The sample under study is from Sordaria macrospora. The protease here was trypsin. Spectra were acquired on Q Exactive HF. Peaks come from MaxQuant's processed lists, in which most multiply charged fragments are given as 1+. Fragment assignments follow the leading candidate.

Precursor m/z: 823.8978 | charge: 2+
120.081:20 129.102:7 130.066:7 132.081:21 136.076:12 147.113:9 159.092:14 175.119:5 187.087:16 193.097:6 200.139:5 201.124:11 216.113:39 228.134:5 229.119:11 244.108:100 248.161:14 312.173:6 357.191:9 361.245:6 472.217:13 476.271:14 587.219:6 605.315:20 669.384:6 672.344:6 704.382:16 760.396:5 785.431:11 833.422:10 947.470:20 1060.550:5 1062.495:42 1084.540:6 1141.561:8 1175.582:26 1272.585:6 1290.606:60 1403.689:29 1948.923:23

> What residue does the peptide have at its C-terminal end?
It is lysine (K).

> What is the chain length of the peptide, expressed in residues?
Residue count: 14.

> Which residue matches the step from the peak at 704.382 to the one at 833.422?
Gap: 129.040 | Match: glutamate (E) | Residue mass: 129.043

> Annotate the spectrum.
ion	m/z
b2	244.11
y11	1290.61
y9	1062.50
a2	216.11
y12	1403.69
y10	1175.58
y5	605.32
y8	947.47
y6	704.38
y2	248.16
y4	476.27
imm W	159.09
b4	472.22
internal LD	229.12
internal LD-CO	201.12
y7	833.42
y1	147.11
b3	357.19
y1-H2O	129.10
y11-H2O	1272.59
y3	361.25

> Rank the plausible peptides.
GWLDLDNEVEDITK (99%)

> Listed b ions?
b2, b3 and b4.

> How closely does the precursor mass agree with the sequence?
From the calculated m/z, 823.8990, an error of -1.5 ppm follows.